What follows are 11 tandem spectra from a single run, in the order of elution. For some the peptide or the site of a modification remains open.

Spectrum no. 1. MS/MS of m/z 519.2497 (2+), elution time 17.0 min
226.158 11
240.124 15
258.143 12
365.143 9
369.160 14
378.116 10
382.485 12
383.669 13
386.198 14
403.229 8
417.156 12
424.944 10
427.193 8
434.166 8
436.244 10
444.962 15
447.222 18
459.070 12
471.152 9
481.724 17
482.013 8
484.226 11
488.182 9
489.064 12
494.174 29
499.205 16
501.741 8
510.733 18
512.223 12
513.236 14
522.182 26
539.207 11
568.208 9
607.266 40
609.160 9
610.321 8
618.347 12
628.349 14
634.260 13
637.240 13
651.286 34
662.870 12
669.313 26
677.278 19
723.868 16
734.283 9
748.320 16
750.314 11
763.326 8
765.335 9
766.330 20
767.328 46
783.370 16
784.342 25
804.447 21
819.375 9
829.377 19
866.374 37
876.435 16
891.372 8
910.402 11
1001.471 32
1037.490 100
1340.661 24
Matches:
1. GPVDEIQQK with an aluminium ion in place of three protons (+23.958 Da); the site is not settled	very likely
Protein match: Outer membrane receptor for ferrienterochelin and colicins (SAMN05444388_103236, A0A1M5KW87)
Protein positions: 708-716
Ion assignments: 226.158 -> a3, 258.143 -> y2-NH3, 383.669 -> y6-H2O 2+, 386.198 -> y3-NH3, 403.229 -> y3, 481.724 -> y8-H2O 2+, 510.733 -> precursor-NH3 2+, 522.182 -> b5, 669.313 -> y5, 763.326 -> b7, 766.330 -> y6-H2O, 767.328 -> y6-NH3, 784.342 -> y6, 866.374 -> y7-NH3, 891.372 -> b8, 1037.490 -> precursor

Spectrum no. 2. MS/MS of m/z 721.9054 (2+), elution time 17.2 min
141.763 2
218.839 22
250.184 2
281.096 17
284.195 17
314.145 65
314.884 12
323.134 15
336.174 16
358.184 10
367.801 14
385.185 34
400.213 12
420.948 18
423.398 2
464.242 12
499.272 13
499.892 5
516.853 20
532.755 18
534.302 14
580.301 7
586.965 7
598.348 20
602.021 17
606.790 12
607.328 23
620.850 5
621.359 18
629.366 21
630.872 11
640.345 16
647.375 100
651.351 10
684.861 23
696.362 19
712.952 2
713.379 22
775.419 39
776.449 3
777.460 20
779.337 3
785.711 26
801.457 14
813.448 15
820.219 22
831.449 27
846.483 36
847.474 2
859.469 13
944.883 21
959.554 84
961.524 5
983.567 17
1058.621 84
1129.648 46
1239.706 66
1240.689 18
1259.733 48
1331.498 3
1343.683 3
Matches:
1. NAQAVLAQSK[Carbamidomethyl]VEK	toss-up
2. NAQAVLAQSKVE[Carbamidomethyl]K	long shot
The site of the modification is ambiguous.
Ion assignments for the leading candidate: 284.195 -> AVL internal, 314.145 -> b3, 385.185 -> b4, 580.301 -> b6-NH3, 620.850 -> y11-NH3 2+, 629.366 -> y11 2+, 640.345 -> b12-NH3 2+, 647.375 -> y5, 651.351 -> b7-NH3, 713.379 -> precursor-NH3 2+, 775.419 -> y6, 846.483 -> y7, 959.554 -> y8, 1058.621 -> y9, 1129.648 -> y10, 1239.706 -> y11-H2O, 1240.689 -> y11-NH3

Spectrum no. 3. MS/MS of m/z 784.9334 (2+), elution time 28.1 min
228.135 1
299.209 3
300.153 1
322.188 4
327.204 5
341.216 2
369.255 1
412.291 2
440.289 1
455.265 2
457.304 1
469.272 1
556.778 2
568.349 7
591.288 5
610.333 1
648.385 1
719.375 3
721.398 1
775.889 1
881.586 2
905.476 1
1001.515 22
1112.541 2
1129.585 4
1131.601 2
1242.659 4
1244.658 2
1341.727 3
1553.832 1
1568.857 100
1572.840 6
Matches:
1. AGVVIQPNAKPGDFR	near certain
Elemental formula: C70H113N21O20
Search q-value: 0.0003
Protein match: TonB-linked outer membrane protein, SusC/RagA family (SAMN05444388_101374, A0A1M5GE35)
Protein positions: 847-861
Cleavage: one end was not made by the enzyme
Ion assignments: 228.135 -> b3, 299.209 -> a4, 322.188 -> y2, 327.204 -> b4, 341.216 -> VIQ internal, 412.291 -> a5, 440.289 -> b5, 556.778 -> y10-NH3 2+, 568.349 -> b6, 591.288 -> y5, 719.375 -> y6, 1001.515 -> y9, 1112.541 -> y10-NH3, 1129.585 -> y10, 1242.659 -> y11, 1341.727 -> y12, 1568.857 -> precursor

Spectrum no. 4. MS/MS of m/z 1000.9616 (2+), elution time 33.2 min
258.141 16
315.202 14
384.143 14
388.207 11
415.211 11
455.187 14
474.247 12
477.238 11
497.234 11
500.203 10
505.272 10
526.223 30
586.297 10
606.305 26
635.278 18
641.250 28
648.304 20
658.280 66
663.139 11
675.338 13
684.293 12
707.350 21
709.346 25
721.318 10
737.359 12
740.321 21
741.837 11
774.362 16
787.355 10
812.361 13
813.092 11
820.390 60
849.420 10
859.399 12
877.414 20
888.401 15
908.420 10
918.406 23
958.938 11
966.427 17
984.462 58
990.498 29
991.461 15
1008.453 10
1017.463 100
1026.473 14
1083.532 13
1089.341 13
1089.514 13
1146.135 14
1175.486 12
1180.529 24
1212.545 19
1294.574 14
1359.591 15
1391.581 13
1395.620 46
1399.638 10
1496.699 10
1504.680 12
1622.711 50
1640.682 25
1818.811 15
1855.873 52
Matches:
1. TGAGNAADPYVYNTTSGITQ	very likely
Elemental formula: C85H129N23O33
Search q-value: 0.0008
Protein match: SusC-like TonB-dependent receptor (Fjoh_0736, A5FLZ8)
Protein positions: 461-480
Cleavage: one end was not made by the enzyme
Ion assignments: 455.187 -> b6-NH3, 526.223 -> b7-NH3, 606.305 -> y6, 641.250 -> b8-NH3, 658.280 -> b8, 707.350 -> y7, 918.406 -> b10, 984.462 -> y9, 1017.463 -> b11, 1083.532 -> y10, 1180.529 -> b12, 1294.574 -> b13, 1395.620 -> b14, 1622.711 -> b17-H2O

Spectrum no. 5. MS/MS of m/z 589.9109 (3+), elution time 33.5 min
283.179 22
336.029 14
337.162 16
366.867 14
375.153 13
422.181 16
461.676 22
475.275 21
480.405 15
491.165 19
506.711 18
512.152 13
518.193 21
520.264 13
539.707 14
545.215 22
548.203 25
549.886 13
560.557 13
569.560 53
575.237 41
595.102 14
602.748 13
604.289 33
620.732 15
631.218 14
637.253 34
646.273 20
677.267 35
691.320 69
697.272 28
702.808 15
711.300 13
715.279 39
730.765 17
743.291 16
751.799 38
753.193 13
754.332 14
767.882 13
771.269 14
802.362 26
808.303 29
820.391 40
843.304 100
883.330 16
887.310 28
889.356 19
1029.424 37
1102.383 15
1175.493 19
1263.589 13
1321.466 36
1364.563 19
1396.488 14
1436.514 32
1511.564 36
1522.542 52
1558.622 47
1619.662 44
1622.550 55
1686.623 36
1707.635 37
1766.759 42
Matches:
1. FTNDNFWQSEDNVK with an aluminium ion in place of three protons (+23.958 Da) (unlocalised)	toss-up
Ion assignments: 422.181 -> y7 2+, 506.711 -> y8-NH3 2+, 637.253 -> y10-NH3 2+, 697.272 -> y6-H2O, 715.279 -> y6, 751.799 -> y12-NH3 2+, 1029.424 -> y8, 1522.542 -> b12

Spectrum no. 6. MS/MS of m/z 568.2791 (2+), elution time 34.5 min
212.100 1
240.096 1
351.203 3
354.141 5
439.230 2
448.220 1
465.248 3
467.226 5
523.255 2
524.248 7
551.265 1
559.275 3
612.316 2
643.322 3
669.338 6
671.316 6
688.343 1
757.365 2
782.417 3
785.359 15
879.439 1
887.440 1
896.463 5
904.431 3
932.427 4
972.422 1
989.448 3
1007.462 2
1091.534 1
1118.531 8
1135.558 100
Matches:
1. QE[Dehydrated]NLGFNFGK	very likely
Elemental formula: C52H74N14O15
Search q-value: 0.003
Protein match: Outer membrane protein beta-barrel domain-containing protein (Fjoh_0417, A5FMW9)
Protein positions: 155-164
Ion assignments: 240.096 -> b2, 351.203 -> y3, 354.141 -> b3, 439.230 -> a4, 448.220 -> y4-NH3, 465.248 -> y4, 467.226 -> b4, 524.248 -> b5, 559.275 -> precursor-H2O 2+, 612.316 -> y5, 643.322 -> a6, 669.338 -> y6, 671.316 -> b6, 757.365 -> a7, 782.417 -> y7, 785.359 -> b7, 879.439 -> y8-NH3, 896.463 -> y8, 904.431 -> a8, 932.427 -> b8, 972.422 -> b9-NH3, 989.448 -> b9, 1135.558 -> precursor

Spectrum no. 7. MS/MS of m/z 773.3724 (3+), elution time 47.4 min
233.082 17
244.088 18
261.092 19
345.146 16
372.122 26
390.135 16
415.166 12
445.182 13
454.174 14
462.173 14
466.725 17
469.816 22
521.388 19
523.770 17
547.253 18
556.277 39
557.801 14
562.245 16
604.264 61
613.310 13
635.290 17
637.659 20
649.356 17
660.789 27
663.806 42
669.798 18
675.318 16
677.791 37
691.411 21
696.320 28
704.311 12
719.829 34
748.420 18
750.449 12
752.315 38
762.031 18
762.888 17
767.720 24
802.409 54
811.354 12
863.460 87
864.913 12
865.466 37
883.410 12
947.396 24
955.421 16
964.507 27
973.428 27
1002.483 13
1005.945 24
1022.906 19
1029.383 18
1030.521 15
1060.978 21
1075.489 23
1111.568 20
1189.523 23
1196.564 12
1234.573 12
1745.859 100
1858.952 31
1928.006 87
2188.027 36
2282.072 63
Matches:
1. EMEAIDKEFNFTN[Deamidated]GGNFIIK	very likely
Elemental formula: C104H156N24O34S
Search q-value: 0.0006
Protein match: Aminopeptidase N (Fjoh_1551, A5FJN6)
Protein positions: 523-542
Ion assignments: 261.092 -> b2, 372.122 -> b3-H2O, 390.135 -> b3, 547.253 -> b9 2+, 604.264 -> b10 2+, 613.310 -> y11 2+, 677.791 -> b11 2+, 691.411 -> y6, 863.460 -> y8, 964.507 -> y9, 973.428 -> b17 2+, 1075.489 -> b9-H2O, 1111.568 -> y10, 1189.523 -> b10-H2O

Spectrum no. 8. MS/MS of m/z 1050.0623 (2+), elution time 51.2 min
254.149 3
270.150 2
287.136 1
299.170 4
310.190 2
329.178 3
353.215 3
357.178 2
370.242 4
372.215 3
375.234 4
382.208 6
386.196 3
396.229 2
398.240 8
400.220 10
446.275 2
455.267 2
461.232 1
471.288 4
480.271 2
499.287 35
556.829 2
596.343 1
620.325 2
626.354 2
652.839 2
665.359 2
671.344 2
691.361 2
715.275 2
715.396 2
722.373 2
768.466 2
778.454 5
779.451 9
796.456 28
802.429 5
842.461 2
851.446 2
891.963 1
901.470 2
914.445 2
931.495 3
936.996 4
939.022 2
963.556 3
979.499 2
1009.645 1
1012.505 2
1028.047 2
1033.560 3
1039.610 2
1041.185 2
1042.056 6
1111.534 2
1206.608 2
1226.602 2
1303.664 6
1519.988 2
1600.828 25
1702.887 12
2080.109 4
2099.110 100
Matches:
1. GGIAVTPSIPEVQQEFASLR	very likely
Elemental formula: C93H151N25O30
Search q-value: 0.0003
Protein match: Ferritin (SAMN05444388_109126, A0A1M5S586)
Protein positions: 74-93
Cleavage: one end was not made by the enzyme
Ion assignments: 299.170 -> b4, 357.178 -> EVQ internal, 370.242 -> a5, 375.234 -> y3, 398.240 -> b5, 446.275 -> y4, 499.287 -> b6, 596.343 -> b7, 665.359 -> b8-H2O, 722.373 -> y6, 768.466 -> a9, 778.454 -> b9-H2O, 796.456 -> b9, 851.446 -> y15 2+, 891.963 -> y16-H2O 2+, 1206.608 -> y10, 1303.664 -> y11, 1600.828 -> y14, 2099.110 -> precursor

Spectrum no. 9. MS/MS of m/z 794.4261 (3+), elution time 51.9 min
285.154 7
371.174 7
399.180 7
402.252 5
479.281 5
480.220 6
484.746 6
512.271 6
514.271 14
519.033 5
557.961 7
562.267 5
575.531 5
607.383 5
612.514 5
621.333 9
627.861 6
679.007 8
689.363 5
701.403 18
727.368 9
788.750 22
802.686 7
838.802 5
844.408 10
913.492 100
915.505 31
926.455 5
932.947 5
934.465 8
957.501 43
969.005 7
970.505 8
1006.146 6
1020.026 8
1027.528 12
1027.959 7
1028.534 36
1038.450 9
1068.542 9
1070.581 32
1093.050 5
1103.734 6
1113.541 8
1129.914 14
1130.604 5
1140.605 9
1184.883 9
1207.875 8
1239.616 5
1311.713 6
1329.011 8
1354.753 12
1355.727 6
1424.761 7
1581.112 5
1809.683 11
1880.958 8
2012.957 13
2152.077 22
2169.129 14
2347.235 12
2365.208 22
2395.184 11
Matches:
1. VINTSTNNIIGNINPDWIGGIR	very likely
Elemental formula: C104H169N31O33
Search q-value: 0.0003
Protein match: SusC-like TonB-dependent receptor (Fjoh_0403, A5FMY7)
Protein positions: 883-904
Cleavage: one end was not made by the enzyme
Ion assignments: 285.154 -> IGN internal, 402.252 -> y4, 514.271 -> y9 2+, 701.403 -> y6, 788.750 -> precursor-NH3 3+, 844.408 -> b8, 913.492 -> y8, 957.501 -> b9, 969.005 -> y18-NH3 2+, 1027.528 -> y9, 1070.581 -> b10, 1140.605 -> y10, 1354.753 -> b13, 1424.761 -> y13, 2152.077 -> y20-NH3, 2169.129 -> y20

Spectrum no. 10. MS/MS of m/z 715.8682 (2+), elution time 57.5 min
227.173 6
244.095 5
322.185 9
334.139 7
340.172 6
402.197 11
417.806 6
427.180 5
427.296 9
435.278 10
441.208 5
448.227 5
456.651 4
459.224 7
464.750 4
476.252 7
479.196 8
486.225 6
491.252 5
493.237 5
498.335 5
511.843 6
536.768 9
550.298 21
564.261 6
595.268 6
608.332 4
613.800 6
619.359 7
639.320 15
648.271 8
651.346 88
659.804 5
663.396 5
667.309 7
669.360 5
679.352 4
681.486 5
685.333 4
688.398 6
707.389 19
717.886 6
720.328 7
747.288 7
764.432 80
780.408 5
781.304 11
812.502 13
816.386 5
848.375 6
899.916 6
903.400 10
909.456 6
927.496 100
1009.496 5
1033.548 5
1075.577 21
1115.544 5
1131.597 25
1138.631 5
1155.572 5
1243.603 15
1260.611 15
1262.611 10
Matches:
1. GIEGFYLTDLFR	near certain
Elemental formula: C68H99N15O19
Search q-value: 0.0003
Cleavage: one end was not made by the enzyme
Ion assignments: 322.185 -> y2, 334.139 -> EGF internal, 435.278 -> y3, 486.225 -> b5-H2O, 550.298 -> y4, 651.346 -> y5, 667.309 -> b6, 764.432 -> y6, 780.408 -> b7, 927.496 -> y7, 1131.597 -> y9, 1243.603 -> y10-NH3, 1260.611 -> y10

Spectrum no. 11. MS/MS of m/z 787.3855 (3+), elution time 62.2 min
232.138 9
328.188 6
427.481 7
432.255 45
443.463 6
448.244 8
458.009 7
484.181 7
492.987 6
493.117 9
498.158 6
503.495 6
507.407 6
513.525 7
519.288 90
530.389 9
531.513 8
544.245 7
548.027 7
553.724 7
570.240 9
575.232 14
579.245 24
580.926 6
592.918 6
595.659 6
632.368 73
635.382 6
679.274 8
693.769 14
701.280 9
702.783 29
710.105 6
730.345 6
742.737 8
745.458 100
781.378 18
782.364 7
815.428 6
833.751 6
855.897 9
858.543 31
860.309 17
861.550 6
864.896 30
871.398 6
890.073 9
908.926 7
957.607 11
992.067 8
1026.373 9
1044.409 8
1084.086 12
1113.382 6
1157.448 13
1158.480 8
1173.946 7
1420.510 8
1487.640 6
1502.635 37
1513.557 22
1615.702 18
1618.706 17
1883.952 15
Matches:
1. GGGGNSGSN[Deamidated]GGGPSLMDVILLSSLGR	likely
2. GGGGN[Deamidated]SGSNGGGPSLMDVILLSSLGR	long shot
The site of the modification is ambiguous.
Protein match: TPM domain-containing protein (SAMN05444388_113104, A0A1M5UDL9)
Protein positions: 209-234
Ion assignments for the leading candidate: 232.138 -> y2, 328.188 -> DVI internal, 432.255 -> y4, 519.288 -> y5, 544.245 -> PSLMD internal, 632.368 -> y6, 745.458 -> y7, 781.378 -> precursor-H2O 3+, 858.543 -> y8, 860.309 -> b12, 957.607 -> y9, 1026.373 -> b14-H2O, 1044.409 -> b14, 1502.635 -> b18, 1615.702 -> b19

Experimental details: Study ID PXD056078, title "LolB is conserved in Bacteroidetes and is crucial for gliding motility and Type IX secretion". The origin of the sample is Flavobacterium johnsoniae. Digestion was done with trypsin. Instrument for these spectra: timsTOF Pro.